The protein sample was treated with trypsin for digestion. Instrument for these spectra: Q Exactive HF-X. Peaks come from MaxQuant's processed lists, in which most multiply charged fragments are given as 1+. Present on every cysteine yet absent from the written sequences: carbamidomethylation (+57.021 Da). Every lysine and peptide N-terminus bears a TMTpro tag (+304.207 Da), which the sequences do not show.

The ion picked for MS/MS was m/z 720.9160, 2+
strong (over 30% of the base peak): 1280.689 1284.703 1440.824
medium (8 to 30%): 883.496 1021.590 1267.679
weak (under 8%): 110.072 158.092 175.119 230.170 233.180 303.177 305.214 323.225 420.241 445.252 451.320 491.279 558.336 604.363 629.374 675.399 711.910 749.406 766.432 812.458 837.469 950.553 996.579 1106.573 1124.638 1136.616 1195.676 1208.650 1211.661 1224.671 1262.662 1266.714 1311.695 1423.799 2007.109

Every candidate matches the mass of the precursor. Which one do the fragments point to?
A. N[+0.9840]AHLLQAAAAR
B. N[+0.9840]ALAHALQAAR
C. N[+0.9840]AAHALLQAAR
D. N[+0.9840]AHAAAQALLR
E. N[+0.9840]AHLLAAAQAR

Pick B, N[+0.9840]ALAHALQAAR.

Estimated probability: 99%
Labelled peaks:
110.07,imm H
158.09,y1-NH3
175.12,y1
305.21,cleaved tag
420.24,b1
445.25,y4
491.28,b2
558.34,y5
604.36,b3
629.37,y6
675.40,b4
711.91,precursor-H2O(2+)
749.41,y7-NH3
766.43,y7
812.46,b5
837.47,y8
883.50,b6
950.55,y9
996.58,b7
1021.59,y10
1124.64,b8
1195.68,b9
1266.71,b10
1440.82,precursor